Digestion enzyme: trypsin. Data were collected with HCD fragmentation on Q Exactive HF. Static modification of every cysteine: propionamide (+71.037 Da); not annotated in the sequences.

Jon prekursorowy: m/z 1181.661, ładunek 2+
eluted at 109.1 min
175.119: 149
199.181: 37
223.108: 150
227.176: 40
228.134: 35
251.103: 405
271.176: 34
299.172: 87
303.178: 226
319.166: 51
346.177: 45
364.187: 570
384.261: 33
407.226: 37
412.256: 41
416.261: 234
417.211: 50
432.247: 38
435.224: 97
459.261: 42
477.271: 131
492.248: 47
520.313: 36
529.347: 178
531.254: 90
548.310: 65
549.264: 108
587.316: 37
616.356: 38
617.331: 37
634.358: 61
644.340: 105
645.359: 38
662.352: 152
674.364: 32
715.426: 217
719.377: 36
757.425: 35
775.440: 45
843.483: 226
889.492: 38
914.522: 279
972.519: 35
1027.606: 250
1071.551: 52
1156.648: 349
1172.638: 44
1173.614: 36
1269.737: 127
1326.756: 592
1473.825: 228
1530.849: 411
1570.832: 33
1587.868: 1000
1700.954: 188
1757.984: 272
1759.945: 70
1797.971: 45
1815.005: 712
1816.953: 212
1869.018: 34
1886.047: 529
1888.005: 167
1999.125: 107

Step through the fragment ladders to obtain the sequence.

Precursor neutral mass is 2361.307 Da (m/z 1181.661, charge state 2+).

y ions in order from the C-terminus, measured from water plus a proton (19.018):
y1 175.119: +156.101 = R
y2 303.178: +128.059 = Q
y3 416.261: +113.083 = L/I
y4 529.347: +113.086 = L/I
y5 715.426: +186.079 = W
y6 843.483: +128.057 = Q
y7 914.522: +71.039 = A
y8 1027.606: +113.084 = L/I
y9 1156.648: +129.042 = E
y10 1269.737: +113.089 = L/I
y11 1326.756: +57.019 = G
y12 1473.825: +147.069 = F
y13 1530.849: +57.024 = G
y14 1587.868: +57.019 = G
y15 1700.954: +113.086 = L/I
y16 1757.984: +57.030 = G
y17 1815.005: +57.021 = G
y18 1886.047: +71.042 = A
y19 1999.125: +113.078 = L/I
What is left from the last y ion to MH+: 363.19 = an open gap

The b-ion series, read from the N-terminus, with a start of 1.007 (one proton):
b2 251.103: +250.096 = a gap (could be S + Y, in either order)
b3 364.187: +113.084 = L/I
b4 477.271: +113.084 = L/I
b5 548.310: +71.039 = A
b? 662.352: +114.042 = maybe N, or G + G
b? 775.440: +113.088 = L/I

The steps fix <gap 250.096>LLAGGLGGFGLELAQWLLQR, where a mass stands for residues that they leave open. Mass does not tell L from I, so L stands for either.

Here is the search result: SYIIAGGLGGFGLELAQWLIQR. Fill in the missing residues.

SY weighs 250.095, for the gap of 250.096.
Total: 2361.285 Da calculated, 2361.307 Da from the precursor.

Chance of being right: 0.99
Assigned peaks: 175.119 is y1; 199.181 is int. II-CO; 223.108 is a2; 227.176 is int. II; 228.134 is int. GGL; 251.103 is b2; 299.172 is int. IAGG; 303.178 is y2; 346.177 is b3-H2O; 364.187 is b3; 416.261 is y3; 459.261 is b4-H2O; 477.271 is b4; 520.313 is a5; 529.347 is y4; 548.310 is b5; 587.316 is b6-H2O; 634.358 is a7; 644.340 is b7-H2O; 662.352 is b7; 715.426 is y5; 757.425 is b8-H2O; 775.440 is b8; 843.483 is y6; 914.522 is y7; 1027.606 is y8; 1156.648 is y9; 1172.638 is precursor-H2O²⁺; 1269.737 is y10; 1326.756 is y11; 1473.825 is y12; 1530.849 is y13; 1570.832 is y14-NH3; 1587.868 is y14; 1700.954 is y15; 1757.984 is y16; 1797.971 is y17-NH3; 1815.005 is y17; 1869.018 is y18-NH3; 1886.047 is y18; 1999.125 is y19